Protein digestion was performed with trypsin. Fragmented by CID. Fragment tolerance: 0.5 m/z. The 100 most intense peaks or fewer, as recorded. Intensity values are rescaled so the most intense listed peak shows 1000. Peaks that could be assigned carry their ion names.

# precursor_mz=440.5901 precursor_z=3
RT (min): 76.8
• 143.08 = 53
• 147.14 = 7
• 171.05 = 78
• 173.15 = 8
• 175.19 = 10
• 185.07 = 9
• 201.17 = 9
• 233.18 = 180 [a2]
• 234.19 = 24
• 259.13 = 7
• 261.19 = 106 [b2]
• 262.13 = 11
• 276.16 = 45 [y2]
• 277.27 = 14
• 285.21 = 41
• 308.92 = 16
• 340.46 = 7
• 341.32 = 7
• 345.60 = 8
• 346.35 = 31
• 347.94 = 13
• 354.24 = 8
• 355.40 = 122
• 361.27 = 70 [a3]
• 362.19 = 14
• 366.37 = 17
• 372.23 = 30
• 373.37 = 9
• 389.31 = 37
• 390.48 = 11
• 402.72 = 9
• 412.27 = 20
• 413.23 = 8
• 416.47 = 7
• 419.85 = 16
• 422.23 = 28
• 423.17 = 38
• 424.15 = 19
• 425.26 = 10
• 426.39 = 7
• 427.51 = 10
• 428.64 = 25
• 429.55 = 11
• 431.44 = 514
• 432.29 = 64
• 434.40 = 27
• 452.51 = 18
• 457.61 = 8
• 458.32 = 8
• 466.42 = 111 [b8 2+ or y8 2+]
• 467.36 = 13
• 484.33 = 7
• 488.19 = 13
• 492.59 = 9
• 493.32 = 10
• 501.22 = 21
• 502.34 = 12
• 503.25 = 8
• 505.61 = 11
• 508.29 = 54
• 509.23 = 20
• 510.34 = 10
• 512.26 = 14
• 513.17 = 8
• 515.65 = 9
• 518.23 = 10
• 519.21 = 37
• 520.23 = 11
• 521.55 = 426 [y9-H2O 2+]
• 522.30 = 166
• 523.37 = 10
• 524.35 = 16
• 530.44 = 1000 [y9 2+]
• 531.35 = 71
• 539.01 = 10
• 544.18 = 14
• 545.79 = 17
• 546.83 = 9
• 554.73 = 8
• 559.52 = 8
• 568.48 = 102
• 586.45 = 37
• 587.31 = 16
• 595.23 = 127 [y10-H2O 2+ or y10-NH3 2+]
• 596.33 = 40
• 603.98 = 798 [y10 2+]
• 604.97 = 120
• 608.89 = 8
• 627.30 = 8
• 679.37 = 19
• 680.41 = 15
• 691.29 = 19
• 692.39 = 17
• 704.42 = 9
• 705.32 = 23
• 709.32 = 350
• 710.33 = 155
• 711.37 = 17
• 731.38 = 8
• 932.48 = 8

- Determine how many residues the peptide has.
  Residues: 11.

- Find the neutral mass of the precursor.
  Multiplying (m/z − 1.00728) by 3 gives a neutral mass of 1318.748 Da.

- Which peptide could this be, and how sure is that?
  LFQSIDKVIEK
Estimated confidence: 99%